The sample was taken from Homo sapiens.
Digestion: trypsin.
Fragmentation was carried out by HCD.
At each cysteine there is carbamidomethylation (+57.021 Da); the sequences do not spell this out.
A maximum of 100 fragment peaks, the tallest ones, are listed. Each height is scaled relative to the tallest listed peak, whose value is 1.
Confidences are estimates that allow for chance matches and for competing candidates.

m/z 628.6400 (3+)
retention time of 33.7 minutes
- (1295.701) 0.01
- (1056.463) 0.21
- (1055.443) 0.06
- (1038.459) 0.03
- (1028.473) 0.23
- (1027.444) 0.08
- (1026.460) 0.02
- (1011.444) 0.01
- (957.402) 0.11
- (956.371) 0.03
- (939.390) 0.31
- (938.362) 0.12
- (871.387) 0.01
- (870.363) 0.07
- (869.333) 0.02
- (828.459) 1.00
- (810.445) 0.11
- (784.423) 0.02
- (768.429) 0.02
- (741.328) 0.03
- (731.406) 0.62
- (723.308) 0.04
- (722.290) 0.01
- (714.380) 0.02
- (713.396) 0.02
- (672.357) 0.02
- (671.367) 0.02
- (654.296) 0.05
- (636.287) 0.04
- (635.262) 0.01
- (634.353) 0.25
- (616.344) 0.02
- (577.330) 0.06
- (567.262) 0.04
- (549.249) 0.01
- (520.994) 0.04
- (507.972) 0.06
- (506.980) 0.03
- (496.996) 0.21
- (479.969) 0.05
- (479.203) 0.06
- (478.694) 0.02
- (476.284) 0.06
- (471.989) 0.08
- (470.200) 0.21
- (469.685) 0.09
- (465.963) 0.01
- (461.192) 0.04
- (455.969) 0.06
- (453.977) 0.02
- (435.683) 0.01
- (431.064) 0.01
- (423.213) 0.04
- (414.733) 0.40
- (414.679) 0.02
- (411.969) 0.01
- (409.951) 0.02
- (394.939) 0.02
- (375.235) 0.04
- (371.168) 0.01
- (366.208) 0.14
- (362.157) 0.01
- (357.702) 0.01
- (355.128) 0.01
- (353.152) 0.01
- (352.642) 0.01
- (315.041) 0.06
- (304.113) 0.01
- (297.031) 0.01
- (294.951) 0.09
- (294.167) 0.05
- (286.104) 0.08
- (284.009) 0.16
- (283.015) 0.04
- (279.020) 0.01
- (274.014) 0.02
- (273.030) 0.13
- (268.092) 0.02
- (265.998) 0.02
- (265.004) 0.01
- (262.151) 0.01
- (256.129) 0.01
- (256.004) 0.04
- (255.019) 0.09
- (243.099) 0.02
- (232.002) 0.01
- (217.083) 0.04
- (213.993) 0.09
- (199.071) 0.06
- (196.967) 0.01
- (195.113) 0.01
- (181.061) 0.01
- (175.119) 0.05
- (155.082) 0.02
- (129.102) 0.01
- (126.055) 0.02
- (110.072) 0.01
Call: RHEGSSSESVPPGTTISR
Confidence: fairly high
Next best: none found
Mods: none
Molecular formula: C76H126N26O30
Source protein: Polyamine-modulated factor 1 (PMF1, Q6P1K2)
Taxon: Homo sapiens
Neutral mass: 1882.898 Da
Residues whose order the peaks leave open: R1-H2, G4-S5
Ions assigned:
ion	m/z
y1	175.12
y2	262.15
y3	375.24
y4	476.28
y5	577.33
y6	634.35
y7	731.41
y7++	366.21
y8	828.46
y8++	414.73
b2	294.17
b3	423.21
b5	567.26
b6	654.30
b7	741.33
b7++	371.17
b8	870.36
b9	957.40
b9++	479.20
b10	1056.46
y6-H2O	616.34
y7-H2O	713.40
y7-NH3	714.38
y8-H2O	810.45
b5-H2O	549.25
b6-H2O	636.29
b9-H2O	939.39
b9-H2O++	470.20
b10-H2O	1038.46
a10	1028.47
int. PG	155.08
int. PP	195.11
int. SE-H2O	199.07
int. SE	217.08
int. PGT	256.13
int. SSE-H2O	286.10
int. SSE	304.11
immonium H	110.07